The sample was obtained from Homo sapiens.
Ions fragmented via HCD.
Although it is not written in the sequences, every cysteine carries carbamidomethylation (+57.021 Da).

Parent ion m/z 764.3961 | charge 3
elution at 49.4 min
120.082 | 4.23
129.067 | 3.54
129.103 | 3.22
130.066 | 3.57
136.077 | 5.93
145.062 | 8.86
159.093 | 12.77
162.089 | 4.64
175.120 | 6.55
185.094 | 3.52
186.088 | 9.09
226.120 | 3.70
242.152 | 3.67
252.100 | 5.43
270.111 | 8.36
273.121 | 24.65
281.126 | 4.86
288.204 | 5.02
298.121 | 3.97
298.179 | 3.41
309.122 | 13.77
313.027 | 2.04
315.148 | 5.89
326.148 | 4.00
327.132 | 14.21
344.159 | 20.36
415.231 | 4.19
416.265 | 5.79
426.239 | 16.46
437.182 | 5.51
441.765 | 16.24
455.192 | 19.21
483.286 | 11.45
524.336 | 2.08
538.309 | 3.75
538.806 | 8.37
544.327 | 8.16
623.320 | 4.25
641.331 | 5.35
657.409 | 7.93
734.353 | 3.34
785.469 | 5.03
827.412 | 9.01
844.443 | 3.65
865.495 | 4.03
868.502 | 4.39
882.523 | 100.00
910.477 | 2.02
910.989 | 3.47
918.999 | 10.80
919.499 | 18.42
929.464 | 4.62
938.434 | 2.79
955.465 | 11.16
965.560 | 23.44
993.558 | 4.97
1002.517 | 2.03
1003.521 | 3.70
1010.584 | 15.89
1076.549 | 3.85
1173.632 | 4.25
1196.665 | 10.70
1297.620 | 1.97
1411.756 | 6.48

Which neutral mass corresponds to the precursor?
Multiplying (m/z − 1.00728) by 3 gives a neutral mass of 2290.166 Da.

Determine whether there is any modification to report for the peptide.
Yes. What should be reported: cyclisation to pyroglutamate on the N-terminus.

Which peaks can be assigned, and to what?
175.120 [y1], 288.204 [y2], 416.265 [y3], 544.327 [y4], 657.409 [y5], 785.469 [y6], 882.523 [y7], 441.765 [y7(2+)], 1010.584 [y8], 1196.665 [y9], 1411.756 [y11], 918.999 [y15(2+)], 270.111 [b3], 327.132 [b4], 455.192 [b5], 865.495 [y7-NH3], 993.558 [y8-NH3], 910.477 [y15-NH3(2+)], 252.100 [b3-H2O], 309.122 [b4-H2O], 437.182 [b5-H2O], 734.353 [b8-H2O], 145.062 [internal-SG], 185.094 [internal-PS], 186.088 [internal-GQ], 226.120 [internal-QP], 242.152 [internal-LQ], 273.121 [internal-SGQ], 298.179 [internal-PSL], 315.148 [internal-QW], 326.148 [internal-QSQ-H2O], 344.159 [internal-QSQ], 426.239 [internal-QPSL], 641.331 [internal-PSLQSQ], 159.093 [imm. W], 919.499 [y15(2+) isotope]

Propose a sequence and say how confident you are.
(-17.03)-QASGQPSLQSQWQPQLQQLR, 99%

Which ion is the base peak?
The ion observed at m/z 882.523 is y7. It represents the last 7 residues (PQLQQLR), charge 1+.

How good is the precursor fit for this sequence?
A theoretical m/z of 764.3891 puts the error at +9.2 ppm.

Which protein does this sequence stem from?
Ubiquitin-like protein 7 (UBL7, Q96S82), residues 327 to 346.

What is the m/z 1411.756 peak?
Ion: y11. m/z: 1411.756. Corresponds to the last 11 residues (SQWQPQLQQLR), charge 1+.